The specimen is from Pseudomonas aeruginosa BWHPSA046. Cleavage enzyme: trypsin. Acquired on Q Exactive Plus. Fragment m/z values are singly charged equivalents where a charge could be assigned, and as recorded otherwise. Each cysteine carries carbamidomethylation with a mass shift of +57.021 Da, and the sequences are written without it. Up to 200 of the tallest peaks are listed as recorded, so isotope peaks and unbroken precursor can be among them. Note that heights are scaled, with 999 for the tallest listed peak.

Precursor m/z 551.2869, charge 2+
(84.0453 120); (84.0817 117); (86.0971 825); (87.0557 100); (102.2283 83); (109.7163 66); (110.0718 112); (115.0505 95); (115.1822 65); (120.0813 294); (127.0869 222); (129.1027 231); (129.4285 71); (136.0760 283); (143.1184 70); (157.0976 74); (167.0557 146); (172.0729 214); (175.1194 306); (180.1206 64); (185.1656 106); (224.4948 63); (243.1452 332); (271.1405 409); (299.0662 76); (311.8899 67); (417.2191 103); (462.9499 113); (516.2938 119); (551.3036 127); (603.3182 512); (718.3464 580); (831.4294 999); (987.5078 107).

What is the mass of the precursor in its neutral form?
1100.559 Da; that is (m/z − 1.00728) times 2.

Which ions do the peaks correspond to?
84.0453 imm. Q-NH3 | 86.0971 imm. L/I | 87.0557 a1 | 115.0505 b1 | 129.1027 GV-CO internal | 157.0976 GV internal | 172.0729 b2 | 175.1194 y1 | 243.1452 a3 | 271.1405 b3 | 417.2191 y3 | 516.2938 y4 | 603.3182 y5 | 718.3464 y6 | 831.4294 y7 | 987.5078 y9

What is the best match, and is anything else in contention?
(carb)-AGVLDSVNQR (prob. 85%) or something else (prob. 15%)

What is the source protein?
Chemotaxis protein (cheV, A0A072ZR33), residues 2 to 11 (shared; other genes: 3).

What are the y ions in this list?
y1, y3, y4, y5, y6, y7 and y9.

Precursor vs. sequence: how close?
Calculated m/z: 551.2860; error: +1.6 ppm.